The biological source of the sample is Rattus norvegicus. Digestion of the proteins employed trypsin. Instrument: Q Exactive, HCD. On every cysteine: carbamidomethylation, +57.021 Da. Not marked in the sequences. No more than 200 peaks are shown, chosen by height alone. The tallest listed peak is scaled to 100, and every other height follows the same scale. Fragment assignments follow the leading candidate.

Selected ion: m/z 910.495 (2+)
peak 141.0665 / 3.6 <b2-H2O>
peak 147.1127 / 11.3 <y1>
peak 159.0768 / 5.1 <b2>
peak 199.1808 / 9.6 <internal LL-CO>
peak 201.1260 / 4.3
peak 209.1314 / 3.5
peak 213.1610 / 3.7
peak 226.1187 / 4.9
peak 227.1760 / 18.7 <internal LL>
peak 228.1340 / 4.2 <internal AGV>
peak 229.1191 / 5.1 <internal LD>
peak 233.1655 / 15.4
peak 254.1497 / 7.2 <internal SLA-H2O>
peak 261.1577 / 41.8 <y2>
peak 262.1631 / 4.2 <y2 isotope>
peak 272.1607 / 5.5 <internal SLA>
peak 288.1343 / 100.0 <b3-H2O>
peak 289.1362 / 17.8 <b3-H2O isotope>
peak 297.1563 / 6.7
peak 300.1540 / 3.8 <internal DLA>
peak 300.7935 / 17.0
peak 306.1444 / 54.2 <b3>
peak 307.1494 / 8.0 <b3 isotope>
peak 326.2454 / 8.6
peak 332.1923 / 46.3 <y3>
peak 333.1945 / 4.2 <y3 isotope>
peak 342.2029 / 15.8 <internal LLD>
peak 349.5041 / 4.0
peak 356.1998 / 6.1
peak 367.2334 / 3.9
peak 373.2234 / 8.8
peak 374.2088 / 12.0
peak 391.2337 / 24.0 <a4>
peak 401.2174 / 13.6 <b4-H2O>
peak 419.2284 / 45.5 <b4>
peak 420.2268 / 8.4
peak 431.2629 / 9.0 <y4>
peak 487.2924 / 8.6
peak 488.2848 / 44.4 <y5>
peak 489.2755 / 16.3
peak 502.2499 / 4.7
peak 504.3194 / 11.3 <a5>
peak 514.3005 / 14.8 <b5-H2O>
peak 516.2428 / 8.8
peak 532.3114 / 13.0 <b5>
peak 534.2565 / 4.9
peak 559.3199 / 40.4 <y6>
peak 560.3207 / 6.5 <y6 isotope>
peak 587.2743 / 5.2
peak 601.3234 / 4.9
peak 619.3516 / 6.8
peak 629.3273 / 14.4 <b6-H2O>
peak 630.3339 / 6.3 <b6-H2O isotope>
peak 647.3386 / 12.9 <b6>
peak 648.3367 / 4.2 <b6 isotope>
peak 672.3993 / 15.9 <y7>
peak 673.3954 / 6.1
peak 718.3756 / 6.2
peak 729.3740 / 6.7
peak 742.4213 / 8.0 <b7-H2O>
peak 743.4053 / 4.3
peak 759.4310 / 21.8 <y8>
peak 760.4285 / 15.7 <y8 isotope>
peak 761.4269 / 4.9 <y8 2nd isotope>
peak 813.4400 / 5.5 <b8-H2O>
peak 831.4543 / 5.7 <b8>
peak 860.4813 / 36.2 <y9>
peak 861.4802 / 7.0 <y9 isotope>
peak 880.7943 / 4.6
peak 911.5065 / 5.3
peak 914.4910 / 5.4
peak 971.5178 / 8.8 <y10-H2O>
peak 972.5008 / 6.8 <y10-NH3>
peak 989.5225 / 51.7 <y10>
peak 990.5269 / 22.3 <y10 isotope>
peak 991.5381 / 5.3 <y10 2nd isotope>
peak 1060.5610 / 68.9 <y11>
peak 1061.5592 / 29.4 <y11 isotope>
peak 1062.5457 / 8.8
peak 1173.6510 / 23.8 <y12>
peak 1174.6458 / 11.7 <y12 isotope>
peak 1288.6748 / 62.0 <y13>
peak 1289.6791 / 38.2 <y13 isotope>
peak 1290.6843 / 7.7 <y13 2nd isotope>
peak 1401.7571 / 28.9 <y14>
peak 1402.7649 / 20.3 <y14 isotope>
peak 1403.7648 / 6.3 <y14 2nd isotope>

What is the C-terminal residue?
Lysine, i.e. K.

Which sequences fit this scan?
  GTFLLDLAETSLAGVANK | 99%

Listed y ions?
y1, y2, y3, y4, y5, y6, y7, y8, y9, y10, y11, y12, y13 and y14.